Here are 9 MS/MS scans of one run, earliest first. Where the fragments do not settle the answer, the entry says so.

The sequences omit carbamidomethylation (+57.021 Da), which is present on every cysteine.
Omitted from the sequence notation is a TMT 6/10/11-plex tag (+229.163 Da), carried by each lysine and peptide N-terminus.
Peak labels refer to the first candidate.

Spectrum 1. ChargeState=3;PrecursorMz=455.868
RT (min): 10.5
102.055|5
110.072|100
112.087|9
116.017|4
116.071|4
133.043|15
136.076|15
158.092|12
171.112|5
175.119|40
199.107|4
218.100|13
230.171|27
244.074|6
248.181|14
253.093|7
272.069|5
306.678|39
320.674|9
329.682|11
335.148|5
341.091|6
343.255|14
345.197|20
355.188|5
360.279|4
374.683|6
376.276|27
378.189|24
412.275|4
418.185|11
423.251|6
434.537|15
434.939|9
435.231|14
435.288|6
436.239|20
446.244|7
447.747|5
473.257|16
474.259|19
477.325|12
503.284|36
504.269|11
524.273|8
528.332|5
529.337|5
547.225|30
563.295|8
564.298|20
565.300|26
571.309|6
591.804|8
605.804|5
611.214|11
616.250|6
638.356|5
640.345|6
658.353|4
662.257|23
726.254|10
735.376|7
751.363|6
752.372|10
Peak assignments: 175.119 [y1], 335.148 [y2], 726.254 [y5], 343.255 [b1], 503.284 [b2], 640.345 [b3], 320.674 [b3^2], 378.189 [b4^2], 158.092 [y1-17], 418.185 [y3-64], 662.257 [y5-64], 434.537 [prec-64^3], 102.055 [imm. E], 110.072 [imm. H], 112.087 [imm. R-17], 133.043 [imm. C(cam)], 230.171 [intact tag]
Suggested sequence: LCHN[+0.9840]EM[+15.9949]CR
Chance of being right: 98%
From protein: Complement C3 (C3, P01026)
Location: 1505-1512

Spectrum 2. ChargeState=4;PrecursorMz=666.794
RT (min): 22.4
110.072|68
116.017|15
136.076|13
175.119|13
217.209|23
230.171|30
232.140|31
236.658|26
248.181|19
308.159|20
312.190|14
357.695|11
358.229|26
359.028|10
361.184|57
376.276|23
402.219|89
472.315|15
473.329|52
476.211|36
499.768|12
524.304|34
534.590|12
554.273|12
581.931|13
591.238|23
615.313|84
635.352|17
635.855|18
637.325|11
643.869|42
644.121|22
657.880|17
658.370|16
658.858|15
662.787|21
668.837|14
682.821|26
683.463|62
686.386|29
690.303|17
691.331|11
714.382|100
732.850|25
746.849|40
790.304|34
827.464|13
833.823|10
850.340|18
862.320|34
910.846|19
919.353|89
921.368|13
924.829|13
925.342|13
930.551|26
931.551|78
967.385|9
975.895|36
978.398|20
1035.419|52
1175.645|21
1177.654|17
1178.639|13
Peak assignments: no ion series assigned
Suggested sequence: not identified

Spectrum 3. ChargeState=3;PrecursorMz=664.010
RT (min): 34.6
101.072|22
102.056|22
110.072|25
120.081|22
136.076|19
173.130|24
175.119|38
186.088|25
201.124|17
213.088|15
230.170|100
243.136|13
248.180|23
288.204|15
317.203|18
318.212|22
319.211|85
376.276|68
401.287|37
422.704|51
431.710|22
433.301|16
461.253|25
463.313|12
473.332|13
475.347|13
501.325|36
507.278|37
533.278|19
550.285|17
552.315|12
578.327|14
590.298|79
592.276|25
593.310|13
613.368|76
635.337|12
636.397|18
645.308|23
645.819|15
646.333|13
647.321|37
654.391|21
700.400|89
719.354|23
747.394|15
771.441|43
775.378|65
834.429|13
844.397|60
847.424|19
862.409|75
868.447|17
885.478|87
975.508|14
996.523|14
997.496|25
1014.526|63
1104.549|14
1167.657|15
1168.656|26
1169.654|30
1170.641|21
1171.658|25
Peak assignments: 175.119 [y1], 288.204 [y2], 401.287 [y3], 613.368 [y5], 700.400 [y6], 771.441 [y7], 885.478 [y8], 1014.526 [y9], 461.253 [b3], 590.298 [b4], 647.321 [b5], 775.378 [b6], 862.409 [b7], 975.508 [b8], 1104.549 [b9], 868.447 [y8-17], 996.523 [y9-18], 997.496 [y9-17], 844.397 [b7-18], 173.130 [internal SL-28], 186.088 [internal GQ], 201.124 [internal SL], 213.088 [internal PD], 243.136 [internal LE], 101.072 [imm. Q], 102.056 [imm. E], 230.170 [intact tag]
Suggested sequence: GSSEGQSLENASPDILR selected as M+1
Chance of being right: 99%

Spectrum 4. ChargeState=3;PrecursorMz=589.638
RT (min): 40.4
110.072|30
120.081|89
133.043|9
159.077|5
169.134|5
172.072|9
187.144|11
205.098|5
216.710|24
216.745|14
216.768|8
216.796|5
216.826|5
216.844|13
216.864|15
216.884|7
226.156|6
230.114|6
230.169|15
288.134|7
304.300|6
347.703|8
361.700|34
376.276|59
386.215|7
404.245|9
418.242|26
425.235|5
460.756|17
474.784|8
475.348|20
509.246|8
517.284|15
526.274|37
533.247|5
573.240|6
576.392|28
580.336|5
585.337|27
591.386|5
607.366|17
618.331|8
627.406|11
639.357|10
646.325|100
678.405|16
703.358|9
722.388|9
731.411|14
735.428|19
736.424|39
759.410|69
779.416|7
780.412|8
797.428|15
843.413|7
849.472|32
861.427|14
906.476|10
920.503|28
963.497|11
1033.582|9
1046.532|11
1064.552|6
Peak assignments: 230.114 [y2], 386.215 [y3], 533.247 [y4], 703.358 [y6], 861.427 [y8], 517.284 [b3], 646.325 [b4], 759.410 [b5], 906.476 [b6], 963.497 [b7], 1064.552 [b8], 526.274 [y5-64], 573.240 [y5-17], 639.357 [y6-64], 797.428 [y8-64], 843.413 [y8-18], 1046.532 [b8-18], 618.331 [a4], 731.411 [a5], 120.081 [imm. F], 230.169 [intact tag]
Suggested sequence: TGEEIFGTIGM[+15.9949]RPN
Chance of being right: 99%

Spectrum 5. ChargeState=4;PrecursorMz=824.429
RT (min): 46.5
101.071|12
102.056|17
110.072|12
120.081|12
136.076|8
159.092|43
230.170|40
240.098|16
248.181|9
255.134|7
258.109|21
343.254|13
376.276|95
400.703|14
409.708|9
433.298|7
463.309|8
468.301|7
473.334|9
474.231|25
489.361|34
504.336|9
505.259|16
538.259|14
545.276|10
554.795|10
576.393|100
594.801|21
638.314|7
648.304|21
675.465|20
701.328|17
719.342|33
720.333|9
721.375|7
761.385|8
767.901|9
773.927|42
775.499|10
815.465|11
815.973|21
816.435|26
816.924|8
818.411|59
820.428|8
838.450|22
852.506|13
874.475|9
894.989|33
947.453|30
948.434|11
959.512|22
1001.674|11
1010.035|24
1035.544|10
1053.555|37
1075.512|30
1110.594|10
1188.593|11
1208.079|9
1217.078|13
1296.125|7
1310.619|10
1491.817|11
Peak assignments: 376.276 [y1], 489.361 [y2], 576.393 [y3], 675.465 [y4], 773.927 [y11^2], 838.450 [y12^2], 894.989 [y13^2], 959.512 [y14^2], 1010.035 [y15^2], 1053.555 [y16^2], 545.276 [b3], 719.342 [b5], 818.411 [b6], 947.453 [b7], 1075.512 [b8], 1188.593 [b9], 1217.078 [b20^2], 701.328 [b5-18], 1208.079 [b20-18^2], 240.098 [internal EQ-18], 258.109 [internal EQ], 101.071 [imm. Q], 102.056 [imm. E], 159.092 [imm. W], 230.170 [intact tag]
Suggested sequence: AEDSSVEQLSTEIEPSREESWVSIK selected as M+1
Chance of being right: 99%
From protein: A-kinase anchor protein 12 (Akap12, Q5QD51)
Location: 767-791

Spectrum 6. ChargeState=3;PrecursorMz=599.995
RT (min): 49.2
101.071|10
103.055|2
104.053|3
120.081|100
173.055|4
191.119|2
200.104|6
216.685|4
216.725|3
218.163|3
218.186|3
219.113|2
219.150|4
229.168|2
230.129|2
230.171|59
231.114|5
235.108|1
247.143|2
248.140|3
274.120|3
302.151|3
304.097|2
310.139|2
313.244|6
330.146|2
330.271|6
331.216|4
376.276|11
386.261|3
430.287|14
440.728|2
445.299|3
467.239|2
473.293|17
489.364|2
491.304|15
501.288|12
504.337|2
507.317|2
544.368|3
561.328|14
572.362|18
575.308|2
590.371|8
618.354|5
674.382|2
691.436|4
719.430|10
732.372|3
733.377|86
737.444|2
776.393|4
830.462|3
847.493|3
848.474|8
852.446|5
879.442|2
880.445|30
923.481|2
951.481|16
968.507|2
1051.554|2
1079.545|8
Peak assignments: no ion series assigned
Suggested sequence: unassigned

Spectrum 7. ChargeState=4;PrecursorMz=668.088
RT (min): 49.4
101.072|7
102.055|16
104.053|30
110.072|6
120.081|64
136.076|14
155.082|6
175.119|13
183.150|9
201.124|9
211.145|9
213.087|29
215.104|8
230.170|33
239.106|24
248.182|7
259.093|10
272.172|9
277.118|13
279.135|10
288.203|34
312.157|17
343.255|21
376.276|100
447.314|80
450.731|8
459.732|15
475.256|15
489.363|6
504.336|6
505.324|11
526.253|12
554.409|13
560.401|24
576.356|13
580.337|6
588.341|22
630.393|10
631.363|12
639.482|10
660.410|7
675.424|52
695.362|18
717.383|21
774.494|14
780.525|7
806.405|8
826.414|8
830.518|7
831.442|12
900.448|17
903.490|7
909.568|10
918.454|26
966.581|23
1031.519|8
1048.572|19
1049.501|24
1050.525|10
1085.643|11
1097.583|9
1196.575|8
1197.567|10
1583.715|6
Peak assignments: 376.276 [y1], 447.314 [y2], 560.401 [y3], 675.424 [y4], 774.494 [y5], 1085.643 [y8], 475.256 [b2], 588.341 [b3], 717.383 [b4], 918.454 [b6], 1049.501 [b7], 1196.575 [b8], 1583.715 [b11], 900.448 [b6-18], 213.087 [internal PD], 215.104 [internal DV], 259.093 [internal EE], 277.118 [internal FE], 312.157 [internal PDV], 526.253 [internal PDVVD], 102.055 [imm. E], 104.053 [imm. M], 120.081 [imm. F], 230.170 [intact tag]
Suggested sequence: NMIENSMFEEEPDVVDLAK selected as M+1
Chance of being right: 99%

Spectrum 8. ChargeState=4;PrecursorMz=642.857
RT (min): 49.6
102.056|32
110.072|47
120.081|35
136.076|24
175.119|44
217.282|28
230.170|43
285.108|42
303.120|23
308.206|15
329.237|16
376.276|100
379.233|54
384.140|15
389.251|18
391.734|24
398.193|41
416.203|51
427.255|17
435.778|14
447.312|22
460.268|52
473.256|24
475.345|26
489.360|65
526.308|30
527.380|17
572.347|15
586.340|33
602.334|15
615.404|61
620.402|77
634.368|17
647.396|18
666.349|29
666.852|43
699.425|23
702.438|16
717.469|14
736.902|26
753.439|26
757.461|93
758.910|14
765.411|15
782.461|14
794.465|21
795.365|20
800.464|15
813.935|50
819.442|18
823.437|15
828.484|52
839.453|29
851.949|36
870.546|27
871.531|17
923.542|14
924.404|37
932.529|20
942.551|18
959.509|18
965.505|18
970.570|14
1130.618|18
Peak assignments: 175.119 [y1], 389.251 [y3], 526.308 [y4], 753.439 [y6], 923.542 [y8], 765.411 [y14^2], 813.935 [y15^2], 473.256 [b2], 586.340 [b3], 699.425 [b4], 800.464 [b5], 942.551 [b7], 782.461 [b5-18], 102.056 [imm. E], 110.072 [imm. H], 230.170 [intact tag]
Suggested sequence: QDLLTAAPAAEIAEGLNLHTIR + a sodium ion in place of a proton (+21.982 Da) (site open)
Chance of being right: 90%
From protein: ADP-ribosylation factor-like protein 3 (Arl3, P37996)
Location: 128-149

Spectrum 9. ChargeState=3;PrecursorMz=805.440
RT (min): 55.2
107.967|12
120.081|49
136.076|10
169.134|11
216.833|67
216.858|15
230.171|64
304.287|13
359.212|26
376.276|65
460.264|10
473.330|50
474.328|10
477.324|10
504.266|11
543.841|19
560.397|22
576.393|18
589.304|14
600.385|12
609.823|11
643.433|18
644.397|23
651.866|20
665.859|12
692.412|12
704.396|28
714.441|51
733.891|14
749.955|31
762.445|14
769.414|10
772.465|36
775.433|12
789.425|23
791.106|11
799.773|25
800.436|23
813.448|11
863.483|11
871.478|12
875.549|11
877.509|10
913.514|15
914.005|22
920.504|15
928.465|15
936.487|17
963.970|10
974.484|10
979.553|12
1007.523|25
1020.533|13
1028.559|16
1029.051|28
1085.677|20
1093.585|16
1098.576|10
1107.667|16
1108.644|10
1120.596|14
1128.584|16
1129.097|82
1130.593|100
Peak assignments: 376.276 [y1], 560.397 [y3], 1098.576 [y8], 704.396 [y11^2], 813.448 [y13^2], 913.514 [y15^2], 1028.559 [y17^2], 359.212 [b1], 460.264 [b2], 589.304 [b3], 789.425 [b5], 936.487 [b6], 1007.523 [b7], 799.773 [prec-17^3], 120.081 [imm. F], 230.171 [intact tag]
Suggested sequence: ETETVFAPVIQAGMEALK and a sodium ion in place of a proton (+21.982 Da), position not fixed by the fragments
Chance of being right: 90%
From protein: SEC24 homolog C, COPII coat complex component (Sec24c, A0A0G2K626)
Location: 638-655

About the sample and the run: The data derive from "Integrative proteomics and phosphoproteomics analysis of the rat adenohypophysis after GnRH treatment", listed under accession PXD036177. Sample: Rattus norvegicus. Recorded for this sample: material: adenohypophysis; multiplexed conditions: negative control and GnRH (gonadorelin) treated. enzyme=trypsin. How were the spectra acquired? On Q Exactive HF, using HCD.